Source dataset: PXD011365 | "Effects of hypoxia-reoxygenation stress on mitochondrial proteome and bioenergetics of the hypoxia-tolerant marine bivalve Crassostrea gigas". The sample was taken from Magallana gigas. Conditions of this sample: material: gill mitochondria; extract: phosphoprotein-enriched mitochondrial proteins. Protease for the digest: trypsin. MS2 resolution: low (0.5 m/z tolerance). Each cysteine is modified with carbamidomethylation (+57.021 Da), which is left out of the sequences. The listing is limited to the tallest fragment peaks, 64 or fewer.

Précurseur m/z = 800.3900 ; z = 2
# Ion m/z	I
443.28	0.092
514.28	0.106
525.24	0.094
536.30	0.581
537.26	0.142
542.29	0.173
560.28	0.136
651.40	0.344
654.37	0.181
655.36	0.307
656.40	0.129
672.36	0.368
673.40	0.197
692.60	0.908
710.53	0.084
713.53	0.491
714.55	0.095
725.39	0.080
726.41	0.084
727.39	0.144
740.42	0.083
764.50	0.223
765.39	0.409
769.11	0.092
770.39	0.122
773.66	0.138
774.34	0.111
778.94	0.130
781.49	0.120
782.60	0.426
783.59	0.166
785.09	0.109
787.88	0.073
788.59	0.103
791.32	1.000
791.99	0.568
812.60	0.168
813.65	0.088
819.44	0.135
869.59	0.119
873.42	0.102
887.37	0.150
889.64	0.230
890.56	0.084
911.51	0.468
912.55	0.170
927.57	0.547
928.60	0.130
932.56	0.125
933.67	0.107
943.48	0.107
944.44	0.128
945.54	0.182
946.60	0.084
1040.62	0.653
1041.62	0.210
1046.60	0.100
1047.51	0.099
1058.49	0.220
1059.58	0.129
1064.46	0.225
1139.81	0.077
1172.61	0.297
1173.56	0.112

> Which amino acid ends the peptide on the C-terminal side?
Lysine, symbol K.

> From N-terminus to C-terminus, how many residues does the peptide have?
13 residues.

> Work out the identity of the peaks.
791.32: parent-H2O++, 536.30: y4, 911.51: y7, 672.36: b6-NH3, 651.40: y5, 1172.61: y9, 1064.46: b9, 764.50: y6, 1058.49: y8, 673.40: b6-NH3 iso1, 542.29: b5, 912.55: y7 iso1, 537.26: y4 iso1, 819.44: b7-NH3, 1059.58: y8 iso1, 1173.56: y9 iso1, 514.28: a5, 1046.60: b9-H2O, 525.24: b5-NH3

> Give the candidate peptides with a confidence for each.
- QDALNFFLDPEYK [confident]

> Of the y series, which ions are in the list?
y4, y5, y6, y7, y8 and y9.

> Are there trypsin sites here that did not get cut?
The peptide contains none.

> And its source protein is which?
DUF1330 domain-containing protein (A0A8W8KMK9), residues 465 to 477; the same sequence is also encoded elsewhere (other genes: 4).

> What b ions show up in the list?
b5 and b9.